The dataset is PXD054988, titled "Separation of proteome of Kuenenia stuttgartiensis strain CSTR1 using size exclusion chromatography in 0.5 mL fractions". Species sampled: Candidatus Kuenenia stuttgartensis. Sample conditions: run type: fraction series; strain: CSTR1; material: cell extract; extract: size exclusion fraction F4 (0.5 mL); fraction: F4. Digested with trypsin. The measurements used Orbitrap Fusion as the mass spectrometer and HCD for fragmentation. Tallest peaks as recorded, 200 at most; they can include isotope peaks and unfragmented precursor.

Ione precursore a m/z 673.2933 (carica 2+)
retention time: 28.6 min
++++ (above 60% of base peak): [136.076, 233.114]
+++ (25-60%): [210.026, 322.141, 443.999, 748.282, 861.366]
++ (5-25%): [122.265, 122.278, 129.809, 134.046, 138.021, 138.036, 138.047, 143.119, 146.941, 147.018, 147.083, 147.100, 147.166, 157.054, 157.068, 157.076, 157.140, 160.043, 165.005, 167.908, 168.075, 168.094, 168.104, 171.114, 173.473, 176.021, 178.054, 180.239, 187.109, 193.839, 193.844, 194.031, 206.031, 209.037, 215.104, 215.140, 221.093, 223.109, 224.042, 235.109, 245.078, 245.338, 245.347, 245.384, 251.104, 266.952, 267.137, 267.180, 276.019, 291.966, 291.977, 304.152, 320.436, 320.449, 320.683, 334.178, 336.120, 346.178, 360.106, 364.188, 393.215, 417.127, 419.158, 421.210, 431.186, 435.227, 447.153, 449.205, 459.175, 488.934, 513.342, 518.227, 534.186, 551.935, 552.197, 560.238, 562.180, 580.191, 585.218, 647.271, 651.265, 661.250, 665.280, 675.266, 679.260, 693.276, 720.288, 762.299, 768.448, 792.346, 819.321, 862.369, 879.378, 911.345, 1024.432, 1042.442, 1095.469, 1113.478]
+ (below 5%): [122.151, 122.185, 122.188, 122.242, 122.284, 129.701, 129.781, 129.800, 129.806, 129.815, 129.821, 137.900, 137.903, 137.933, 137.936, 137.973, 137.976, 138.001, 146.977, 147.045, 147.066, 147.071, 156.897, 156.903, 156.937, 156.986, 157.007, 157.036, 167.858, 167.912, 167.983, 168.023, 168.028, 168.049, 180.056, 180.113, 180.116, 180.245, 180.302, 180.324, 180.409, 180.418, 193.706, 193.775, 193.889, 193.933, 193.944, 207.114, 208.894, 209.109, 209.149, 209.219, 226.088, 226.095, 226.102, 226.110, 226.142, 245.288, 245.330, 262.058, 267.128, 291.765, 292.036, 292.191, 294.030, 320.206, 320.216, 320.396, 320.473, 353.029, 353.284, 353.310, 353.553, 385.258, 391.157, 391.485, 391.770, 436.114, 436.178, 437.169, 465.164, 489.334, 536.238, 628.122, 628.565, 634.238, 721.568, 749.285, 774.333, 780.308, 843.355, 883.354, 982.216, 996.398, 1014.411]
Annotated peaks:
  134.05 y1
  233.11 y2
  304.15 y3
  215.10 b2
  459.18 b4
  679.26 b6
  792.35 b7
  879.38 b8
  1042.44 b9
  1113.48 b10
  449.21 y4-H2O
  536.24 y5-H2O
  661.25 b6-H2O
  774.33 b7-H2O
  861.37 b8-H2O
  1024.43 b9-H2O
  1095.47 b10-H2O
  187.11 a2
  651.27 a6
  322.14 internal SYA
  334.18 internal GYL
  336.12 internal DGY
  346.18 internal YLS-H2O
  360.11 internal DED
  364.19 internal YLS
  417.13 internal DEDG
  421.21 internal GYLS
  435.23 internal LSYA
  465.16 internal EDGY
  136.08 imm(Y)
  862.37 b8-H2O iso1
Sequence: VDEDGYLSYAVD (99%)
Mods: none
Calculated monoisotopic mass: 1344.5721 Da
Matched intensity: 31%
Measured neutral mass: 1344.572 Da
Order not fixed by the main ion series: V1-D2, E3-D4, G5-Y6